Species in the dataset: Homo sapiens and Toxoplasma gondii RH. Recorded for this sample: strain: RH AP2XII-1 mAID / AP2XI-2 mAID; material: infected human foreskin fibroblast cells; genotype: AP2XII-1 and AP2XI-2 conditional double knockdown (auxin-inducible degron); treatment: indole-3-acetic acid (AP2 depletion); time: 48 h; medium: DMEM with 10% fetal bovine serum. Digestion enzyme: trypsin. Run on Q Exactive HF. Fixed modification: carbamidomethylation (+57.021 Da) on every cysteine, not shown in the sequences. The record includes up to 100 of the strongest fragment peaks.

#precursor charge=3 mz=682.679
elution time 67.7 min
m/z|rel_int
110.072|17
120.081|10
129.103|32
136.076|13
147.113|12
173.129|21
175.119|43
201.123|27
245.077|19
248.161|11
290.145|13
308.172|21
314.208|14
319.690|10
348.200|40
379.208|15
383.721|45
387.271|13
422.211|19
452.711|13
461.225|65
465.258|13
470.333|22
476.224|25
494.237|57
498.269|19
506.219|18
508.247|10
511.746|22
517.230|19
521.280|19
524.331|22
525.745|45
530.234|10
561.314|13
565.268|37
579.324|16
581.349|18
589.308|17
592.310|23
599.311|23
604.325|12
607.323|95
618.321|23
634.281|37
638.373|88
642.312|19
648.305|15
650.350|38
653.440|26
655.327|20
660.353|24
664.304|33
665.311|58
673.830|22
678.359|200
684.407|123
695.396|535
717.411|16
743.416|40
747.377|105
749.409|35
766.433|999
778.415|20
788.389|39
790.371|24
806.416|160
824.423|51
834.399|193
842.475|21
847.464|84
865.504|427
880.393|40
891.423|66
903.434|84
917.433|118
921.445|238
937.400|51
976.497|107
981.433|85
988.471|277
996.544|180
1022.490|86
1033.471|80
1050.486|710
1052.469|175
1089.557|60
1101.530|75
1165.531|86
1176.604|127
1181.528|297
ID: LGHADLAQDEMVAGGGHIVR
Posterior probability: 99%
Mods: none
Calculated monoisotopic mass: 2045.0113 Da
Share of listed intensity explained: 64%
Bond coverage: 16 of 19
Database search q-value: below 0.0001
Protein match: T-complex protein 1 subunit delta (BN1205_020320, B6KDJ0)
Position in protein: 360-379
Taxon: Toxoplasma gondii
Residues the ladder does not order: L1-H3, I18-V19
Matched peaks: 175.119: y1; 387.271: y3; 524.331: y4; 581.349: y5; 638.373: y6; 319.690: y6²⁺; 695.396: y7; 348.200: y7²⁺; 766.433: y8; 383.721: y8²⁺; 865.504: y9; 996.544: y10; 308.172: b3; 379.208: b4; 494.237: b5; 607.323: b6; 678.359: b7; 806.416: b8; 921.445: b9; 461.225: b9²⁺; 1050.486: b10; 525.745: b10²⁺; 1181.528: b11; 749.409: y8-NH3; 476.224: b5-H2O; 589.308: b6-H2O; 660.353: b7-H2O; 903.434: b9-H2O; 452.711: b9-NH3²⁺; 1033.471: b10-NH3; 517.230: b10-NH3²⁺; 579.324: a6; 1022.490: a10; 245.077: int DE; 110.072: H immonium
Probably mixed in: SLIAM[Oxidation]SLQTDDR/2 at m/z 683.34, with 201.123: b2; 290.145: y2; 314.208: b3; 506.219: y4; 634.281: y5; 834.399: y7; 981.433: y8; 1052.469: y9